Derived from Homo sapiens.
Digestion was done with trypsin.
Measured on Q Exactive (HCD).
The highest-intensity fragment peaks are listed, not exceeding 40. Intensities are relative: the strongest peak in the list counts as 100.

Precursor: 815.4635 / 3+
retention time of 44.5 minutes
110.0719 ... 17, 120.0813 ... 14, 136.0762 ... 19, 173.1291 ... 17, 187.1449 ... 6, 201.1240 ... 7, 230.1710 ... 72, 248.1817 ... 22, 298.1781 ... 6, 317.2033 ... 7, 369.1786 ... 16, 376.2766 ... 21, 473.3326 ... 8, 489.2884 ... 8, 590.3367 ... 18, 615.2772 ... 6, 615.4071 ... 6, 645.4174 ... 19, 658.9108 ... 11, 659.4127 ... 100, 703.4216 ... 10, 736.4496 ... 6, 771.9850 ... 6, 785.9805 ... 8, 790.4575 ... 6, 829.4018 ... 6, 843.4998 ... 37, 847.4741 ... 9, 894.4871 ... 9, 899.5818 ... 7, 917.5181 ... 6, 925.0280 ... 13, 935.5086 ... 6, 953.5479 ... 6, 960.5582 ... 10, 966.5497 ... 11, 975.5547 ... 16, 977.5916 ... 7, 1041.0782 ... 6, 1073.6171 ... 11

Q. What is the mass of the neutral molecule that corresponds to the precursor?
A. 2443.369 Da; that is (m/z − 1.00728) times 3.

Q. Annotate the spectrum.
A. 317.2033 [b1], 489.2884 [b3], 590.3367 [b4], 703.4216 [b5], 790.4575 [b6], 847.4741 [b7], 960.5582 [b8], 659.4127 [b9 2+], 736.4496 [b11 2+], 785.9805 [b12 2+], 843.4998 [b13 2+], 925.0280 [b14 2+], 975.5547 [b15 2+], 966.5497 [b15-H2O 2+], 1073.6171 [b17-H2O 2+], 173.1291 [IS-CO internal], 201.1240 [IS internal], 369.1786 [PGVD internal], 615.4071 [SGLK(+229.16) internal], 136.0762 [imm Y], 230.1710 [tag ion]

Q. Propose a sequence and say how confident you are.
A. (+229.16)-STATISGLK(+229.16)PGVDYTITVY
Confidence: secure
Could also be: n/a